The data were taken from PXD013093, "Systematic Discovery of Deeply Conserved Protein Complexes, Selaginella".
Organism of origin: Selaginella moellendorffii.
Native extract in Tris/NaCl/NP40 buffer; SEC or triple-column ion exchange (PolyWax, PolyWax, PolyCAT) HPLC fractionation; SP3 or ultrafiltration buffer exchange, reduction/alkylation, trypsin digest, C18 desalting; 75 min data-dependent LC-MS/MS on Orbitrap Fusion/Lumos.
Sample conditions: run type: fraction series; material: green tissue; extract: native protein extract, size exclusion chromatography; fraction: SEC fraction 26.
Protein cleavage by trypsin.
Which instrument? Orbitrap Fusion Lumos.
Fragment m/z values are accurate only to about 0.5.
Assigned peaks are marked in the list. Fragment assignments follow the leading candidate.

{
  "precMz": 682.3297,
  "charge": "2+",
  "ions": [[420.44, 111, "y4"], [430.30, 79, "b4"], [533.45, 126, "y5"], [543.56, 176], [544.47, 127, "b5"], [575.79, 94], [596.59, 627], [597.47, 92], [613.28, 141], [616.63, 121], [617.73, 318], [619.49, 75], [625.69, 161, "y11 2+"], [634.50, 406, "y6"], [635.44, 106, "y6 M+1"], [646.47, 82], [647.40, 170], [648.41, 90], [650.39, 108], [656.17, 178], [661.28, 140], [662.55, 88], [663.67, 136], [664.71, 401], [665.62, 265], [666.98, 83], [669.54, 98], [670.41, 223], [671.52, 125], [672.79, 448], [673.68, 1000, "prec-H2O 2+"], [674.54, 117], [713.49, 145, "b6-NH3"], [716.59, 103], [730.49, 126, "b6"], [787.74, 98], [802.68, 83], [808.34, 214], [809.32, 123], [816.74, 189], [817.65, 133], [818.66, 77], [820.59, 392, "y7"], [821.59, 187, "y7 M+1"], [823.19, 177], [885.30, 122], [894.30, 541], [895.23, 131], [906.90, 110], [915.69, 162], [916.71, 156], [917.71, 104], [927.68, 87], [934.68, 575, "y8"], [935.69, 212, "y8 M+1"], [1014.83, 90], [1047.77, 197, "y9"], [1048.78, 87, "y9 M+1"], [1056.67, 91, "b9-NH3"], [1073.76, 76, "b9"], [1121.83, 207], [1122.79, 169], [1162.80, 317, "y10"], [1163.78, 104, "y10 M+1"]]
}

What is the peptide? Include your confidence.
NSDLNWTLEGSK (confidence 99%)

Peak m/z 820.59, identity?
The peak at m/z 820.59 is assigned to y7, which represents the last 7 residues (WTLEGSK), charge 1+.